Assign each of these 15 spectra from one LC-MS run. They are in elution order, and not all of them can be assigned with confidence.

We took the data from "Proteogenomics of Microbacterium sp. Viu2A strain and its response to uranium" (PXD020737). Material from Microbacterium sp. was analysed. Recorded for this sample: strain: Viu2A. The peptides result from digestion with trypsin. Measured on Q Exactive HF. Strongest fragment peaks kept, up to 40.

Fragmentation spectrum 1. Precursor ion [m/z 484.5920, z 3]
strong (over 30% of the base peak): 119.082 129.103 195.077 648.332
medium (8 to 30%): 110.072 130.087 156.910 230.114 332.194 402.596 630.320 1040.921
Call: TQGPHALVGGTTGAGK (0.60)
What each peak is:
332.194 y4
648.332 y8
230.114 b2
129.103 y1-H2O
130.087 y1-NH3
630.320 y8-H2O
110.072 imm. H

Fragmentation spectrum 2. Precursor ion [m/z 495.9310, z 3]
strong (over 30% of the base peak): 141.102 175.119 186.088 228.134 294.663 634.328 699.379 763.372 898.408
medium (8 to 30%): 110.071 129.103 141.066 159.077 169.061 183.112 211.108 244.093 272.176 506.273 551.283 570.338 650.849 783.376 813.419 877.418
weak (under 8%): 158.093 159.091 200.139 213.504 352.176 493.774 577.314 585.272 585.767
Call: ANAKDDVAQELRR (0.90)
What each peak is:
175.119 y1
493.774 y8++
551.283 y9++
650.849 y11++
186.088 b2
169.061 b2-NH3
158.093 a2

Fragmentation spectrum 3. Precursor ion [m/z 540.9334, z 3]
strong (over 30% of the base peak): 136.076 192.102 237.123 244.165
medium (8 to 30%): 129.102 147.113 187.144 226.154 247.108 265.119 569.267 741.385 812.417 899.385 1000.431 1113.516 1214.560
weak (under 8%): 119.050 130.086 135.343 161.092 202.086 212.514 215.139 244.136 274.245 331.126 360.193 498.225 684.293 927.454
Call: YTLTSGADAPERDPK (0.90)
What each peak is:
147.113 y1
244.165 y2
741.385 y6
812.417 y7
927.454 y8
265.119 b2
129.102 y1-H2O
130.086 y1-NH3
226.154 y2-H2O
247.108 b2-H2O
360.193 b3-H2O
237.123 a2
187.144 int. TL-CO
215.139 int. TL
331.126 int. SGAD
136.076 imm. Y

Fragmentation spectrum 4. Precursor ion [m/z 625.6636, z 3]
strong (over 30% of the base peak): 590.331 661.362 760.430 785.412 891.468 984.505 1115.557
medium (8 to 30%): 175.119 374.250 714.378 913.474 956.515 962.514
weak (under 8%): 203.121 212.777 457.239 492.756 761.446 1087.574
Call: VLRSEEAQAMVASEAKR (0.99)
What each peak is:
175.119 y1
374.250 y3
590.331 y5
661.362 y6
760.430 y7
891.468 y8
962.514 y9
714.378 b6
785.412 b7
913.474 b8
457.239 b8++
984.505 b9
492.756 b9++
1115.557 b10
956.515 a9

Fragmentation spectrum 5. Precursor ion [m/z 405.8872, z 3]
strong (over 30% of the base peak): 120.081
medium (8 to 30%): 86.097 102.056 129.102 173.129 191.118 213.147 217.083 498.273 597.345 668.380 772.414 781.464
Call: FASELAVVHSR (0.90)
What each peak is:
498.273 y4
597.345 y5
668.380 y6
781.464 y7
191.118 a2
217.083 int. SE
86.097 imm. L/I
102.056 imm. E
120.081 imm. F

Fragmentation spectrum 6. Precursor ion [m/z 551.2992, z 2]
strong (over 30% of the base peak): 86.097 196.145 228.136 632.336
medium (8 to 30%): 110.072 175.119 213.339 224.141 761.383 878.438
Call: LNLETGLADR (0.90)
What each peak is:
175.119 y1
632.336 y6
761.383 y7
228.136 b2
86.097 imm. L/I

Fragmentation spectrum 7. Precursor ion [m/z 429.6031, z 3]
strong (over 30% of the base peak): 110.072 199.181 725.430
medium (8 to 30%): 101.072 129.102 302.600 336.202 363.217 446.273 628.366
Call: ILVVHPPTLAAR (0.60)
What each peak is:
628.366 y6
725.430 y7
363.217 y7++
199.181 a2
336.202 int. VVH
110.072 imm. H

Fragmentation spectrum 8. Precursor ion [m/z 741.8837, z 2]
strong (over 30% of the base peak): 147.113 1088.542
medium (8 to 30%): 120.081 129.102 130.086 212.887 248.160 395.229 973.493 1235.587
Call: IVRDVFNEDFTK (0.90)
What each peak is:
147.113 y1
248.160 y2
395.229 y3
973.493 b8
1088.542 b9
1235.587 b10
129.102 y1-H2O
130.086 y1-NH3
120.081 imm. F

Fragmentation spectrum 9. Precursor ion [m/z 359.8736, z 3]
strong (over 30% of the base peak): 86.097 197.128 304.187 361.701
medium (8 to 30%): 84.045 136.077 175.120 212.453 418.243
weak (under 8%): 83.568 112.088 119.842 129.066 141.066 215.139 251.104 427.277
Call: ELLDYLRR (0.99)
What each peak is:
175.120 y1
304.187 y4++
361.701 y5++
418.243 y6++
427.277 y3-NH3
215.139 a2
84.045 imm. E-H2O
86.097 imm. L/I
112.088 imm. R-NH3
136.077 imm. Y

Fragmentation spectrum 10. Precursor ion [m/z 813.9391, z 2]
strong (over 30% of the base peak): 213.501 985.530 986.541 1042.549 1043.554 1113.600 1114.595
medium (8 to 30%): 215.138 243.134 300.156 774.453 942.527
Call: EIVTAAGPDAETLLAR (0.90)
What each peak is:
985.530 y9
1042.549 y10
1113.600 y11
243.134 b2
215.138 a2
1043.554 y10 isotope

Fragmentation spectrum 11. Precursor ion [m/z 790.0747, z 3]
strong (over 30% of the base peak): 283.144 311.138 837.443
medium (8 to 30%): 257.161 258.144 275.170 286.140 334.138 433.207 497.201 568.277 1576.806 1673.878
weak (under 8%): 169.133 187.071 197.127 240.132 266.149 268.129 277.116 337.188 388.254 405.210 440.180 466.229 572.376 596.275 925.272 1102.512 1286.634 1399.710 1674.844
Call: YFEGVVPPAAEYTEKDLAIQK (0.90)
What each peak is:
275.170 y2
388.254 y3
572.376 y5
1576.806 y14
1673.878 y15
837.443 y15++
311.138 b2
440.180 b3
497.201 b4
596.275 b5
257.161 y2-H2O
258.144 y2-NH3
283.144 a2
568.277 a5
169.133 int. VP-CO
187.071 int. EG
197.127 int. VP
240.132 int. PAA
266.149 int. PPA
268.129 int. EGV-H2O
277.116 int. FE
286.140 int. EGV
334.138 int. FEG
337.188 int. PPAA
433.207 int. FEGV
466.229 int. PPAAE

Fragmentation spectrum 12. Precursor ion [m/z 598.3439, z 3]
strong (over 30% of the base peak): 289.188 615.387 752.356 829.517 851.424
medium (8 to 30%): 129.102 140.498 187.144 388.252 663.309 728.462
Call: LHDDVTAVITLQVVAAK (0.90)
What each peak is:
289.188 y3
388.252 y4
615.387 y6
728.462 y7
829.517 y8
752.356 b7
851.424 b8
129.102 y1-H2O
663.309 b6-H2O

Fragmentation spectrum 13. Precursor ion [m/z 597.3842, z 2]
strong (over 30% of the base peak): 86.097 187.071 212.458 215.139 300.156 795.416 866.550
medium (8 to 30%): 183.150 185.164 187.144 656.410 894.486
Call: TLIPLTAPLVR (0.90)
What each peak is:
656.410 y6
866.550 y8
215.139 b2
187.144 a2
86.097 imm. L/I

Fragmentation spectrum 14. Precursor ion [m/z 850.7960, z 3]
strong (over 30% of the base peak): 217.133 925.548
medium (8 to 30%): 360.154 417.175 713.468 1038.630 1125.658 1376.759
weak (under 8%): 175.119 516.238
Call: VGPFDLEFVAVNHSIPDALAVAIR (0.90)
What each peak is:
175.119 y1
713.468 y7
925.548 y9
1038.630 y10
1125.658 y11
1376.759 y13
516.238 b5
360.154 int. PFD
417.175 int. GPFD

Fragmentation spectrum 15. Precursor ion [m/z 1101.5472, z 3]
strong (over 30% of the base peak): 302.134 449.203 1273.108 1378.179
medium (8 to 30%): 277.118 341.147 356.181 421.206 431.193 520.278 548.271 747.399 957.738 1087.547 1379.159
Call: TAEFVPLPENPAAFVSGMLEDLRNNQGTER (0.60)
What each peak is:
1273.108 y23++
1378.179 y25++
302.134 b3
449.203 b4
548.271 b5
431.193 b4-H2O
421.206 a4
520.278 a5
277.118 int. EF
341.147 int. PEN